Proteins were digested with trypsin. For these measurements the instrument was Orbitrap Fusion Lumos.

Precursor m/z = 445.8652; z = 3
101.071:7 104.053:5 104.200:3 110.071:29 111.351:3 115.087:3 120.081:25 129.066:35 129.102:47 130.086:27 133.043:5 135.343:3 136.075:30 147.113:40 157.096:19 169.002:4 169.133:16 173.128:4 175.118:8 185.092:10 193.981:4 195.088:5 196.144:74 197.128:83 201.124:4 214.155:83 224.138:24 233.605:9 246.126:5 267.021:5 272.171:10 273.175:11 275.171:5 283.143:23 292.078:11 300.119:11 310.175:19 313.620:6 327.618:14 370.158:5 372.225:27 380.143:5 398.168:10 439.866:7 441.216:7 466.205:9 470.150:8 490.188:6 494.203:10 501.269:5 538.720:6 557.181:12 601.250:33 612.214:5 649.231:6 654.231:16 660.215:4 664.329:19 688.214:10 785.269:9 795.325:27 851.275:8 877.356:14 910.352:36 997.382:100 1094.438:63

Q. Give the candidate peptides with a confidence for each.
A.
* QIPSDGHC[Carbamidomethyl]MYK (0.99)

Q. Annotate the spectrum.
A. 101.07: a1, 104.05: immonium M, 110.07: immonium H, 129.10: y1-H2O, 130.09: y1-NH3, 133.04: immonium C(cam), 136.08: immonium Y, 147.11: y1, 157.10: PS-CO internal, 185.09: PS internal, 195.09: GH internal, 214.16: a2, 224.14: b2-H2O, 292.08: C[Carbamidomethyl]M internal, 300.12: PSD internal, 310.18: y2, 398.17: y6++, 441.22: y3, 490.19: y8-H2O++, 538.72: y9-H2O++, 601.25: y4, 654.23: PSDGHC[Carbamidomethyl] internal, 795.33: y6, 877.36: b8-H2O, 910.35: y7, 997.38: y8, 1094.44: y9

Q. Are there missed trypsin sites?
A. No missed sites.

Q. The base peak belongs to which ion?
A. The ion y8 accounts for m/z 997.382: the last 8 residues (SDGHCMYK), charge 1+.

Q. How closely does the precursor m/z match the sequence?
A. m/z calculated: 445.8655. Resulting error: -0.7 ppm.

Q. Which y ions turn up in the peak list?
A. y1, y2, y3, y4, y6, y7, y8 and y9.